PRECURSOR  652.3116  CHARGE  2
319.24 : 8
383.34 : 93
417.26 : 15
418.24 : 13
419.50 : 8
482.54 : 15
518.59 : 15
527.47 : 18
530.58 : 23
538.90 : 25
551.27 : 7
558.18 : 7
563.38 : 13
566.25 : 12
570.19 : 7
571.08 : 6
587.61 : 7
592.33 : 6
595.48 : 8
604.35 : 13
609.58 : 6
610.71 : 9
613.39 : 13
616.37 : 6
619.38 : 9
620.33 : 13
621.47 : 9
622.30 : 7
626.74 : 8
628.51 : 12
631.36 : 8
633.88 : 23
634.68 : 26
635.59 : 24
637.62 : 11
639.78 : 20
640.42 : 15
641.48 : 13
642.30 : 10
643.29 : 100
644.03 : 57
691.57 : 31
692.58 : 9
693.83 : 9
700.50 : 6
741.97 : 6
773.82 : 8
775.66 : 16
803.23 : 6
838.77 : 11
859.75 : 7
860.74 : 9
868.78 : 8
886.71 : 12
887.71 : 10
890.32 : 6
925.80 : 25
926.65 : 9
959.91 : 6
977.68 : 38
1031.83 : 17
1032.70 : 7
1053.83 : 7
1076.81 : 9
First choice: YSQSFSSVVDGK
Match probability: 99%
Modifications: none; Backbone bonds with an ion: 6 of 11; Order not shown by the fragments: Y1-S2, S7-V9, D10-K12
Annotated peaks:
319.24 : 8 y3
383.34 : 93 none
417.26 : 15 none
418.24 : 13 none
419.50 : 8 none
482.54 : 15 none
518.59 : 15 none
527.47 : 18 y10^2
530.58 : 23 none
538.90 : 25 none
551.27 : 7 none
558.18 : 7 none
563.38 : 13 none
566.25 : 12 none
570.19 : 7 none
571.08 : 6 none
587.61 : 7 none
592.33 : 6 none
595.48 : 8 b5-H2O
604.35 : 13 y6
609.58 : 6 none
610.71 : 9 none
613.39 : 13 b5
616.37 : 6 none
619.38 : 9 none
620.33 : 13 none
621.47 : 9 none
622.30 : 7 none
626.74 : 8 none
628.51 : 12 none
631.36 : 8 none
633.88 : 23 none
634.68 : 26 none
635.59 : 24 none
637.62 : 11 none
639.78 : 20 none
640.42 : 15 none
641.48 : 13 none
642.30 : 10 none
643.29 : 100 precursor-H2O^2
644.03 : 57 none
691.57 : 31 y7
692.58 : 9 y7 iso1
693.83 : 9 none
700.50 : 6 b6
741.97 : 6 none
773.82 : 8 none
775.66 : 16 none
803.23 : 6 none
838.77 : 11 y8
859.75 : 7 none
860.74 : 9 none
868.78 : 8 none
886.71 : 12 none
887.71 : 10 none
890.32 : 6 none
925.80 : 25 y9
926.65 : 9 y9 iso1
959.91 : 6 none
977.68 : 38 none
1031.83 : 17 none
1032.70 : 7 none
1053.83 : 7 none
1076.81 : 9 none

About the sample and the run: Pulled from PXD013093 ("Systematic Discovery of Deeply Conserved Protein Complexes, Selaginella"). Origin (species): Selaginella moellendorffii. Conditions of this sample: run type: fraction series; material: green tissue; extract: native protein extract, size exclusion chromatography; fraction: SEC fraction 03. The protease used was trypsin. The measurements were made on Orbitrap Fusion Lumos. The fragment scans are low resolution (about ±0.5 m/z).